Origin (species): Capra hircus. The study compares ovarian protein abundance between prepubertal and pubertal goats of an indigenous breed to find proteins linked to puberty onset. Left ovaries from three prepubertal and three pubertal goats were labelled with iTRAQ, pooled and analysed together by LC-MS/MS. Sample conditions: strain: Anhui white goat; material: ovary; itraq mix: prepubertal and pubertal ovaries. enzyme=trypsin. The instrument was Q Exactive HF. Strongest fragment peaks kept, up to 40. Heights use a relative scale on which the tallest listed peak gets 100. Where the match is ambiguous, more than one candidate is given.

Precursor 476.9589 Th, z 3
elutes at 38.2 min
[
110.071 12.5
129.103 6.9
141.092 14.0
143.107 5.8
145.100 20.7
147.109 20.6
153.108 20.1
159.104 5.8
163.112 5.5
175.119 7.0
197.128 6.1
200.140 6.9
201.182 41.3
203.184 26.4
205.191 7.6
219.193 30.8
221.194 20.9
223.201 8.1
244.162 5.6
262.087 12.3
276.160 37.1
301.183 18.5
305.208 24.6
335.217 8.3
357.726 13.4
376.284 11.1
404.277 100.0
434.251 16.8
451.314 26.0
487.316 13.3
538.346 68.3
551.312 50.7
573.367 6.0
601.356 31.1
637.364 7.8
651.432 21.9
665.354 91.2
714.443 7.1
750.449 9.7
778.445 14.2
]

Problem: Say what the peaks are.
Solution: y1+ (451.314), y2+ (538.346), y3+ (651.432), b1+ (404.277), b2+ (551.312), b3+ (665.354), b4+ (778.445), b2-CH4SO+ (487.316), b3-CH4SO+ (601.356), b4-CH4SO+ (714.443), a1+ (376.284), a3+ (637.364), cleaved tag (305.208)

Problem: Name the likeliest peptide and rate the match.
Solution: (+304.21)-VM(+15.99)NLISK(+304.21) (almost certain)

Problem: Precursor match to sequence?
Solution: The calculated value is m/z 476.9617, and the resulting error is -5.8 ppm.

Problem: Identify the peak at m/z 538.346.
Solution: The ion y2+ gives the peak at m/z 538.346; it corresponds to the last 2 residues (SK), charge 1+.

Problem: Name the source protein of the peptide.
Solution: ST13 Hsp70 interacting protein (ST13, A0A452F1P8), residues 359 to 365; the same sequence is also encoded elsewhere (other genes: 2).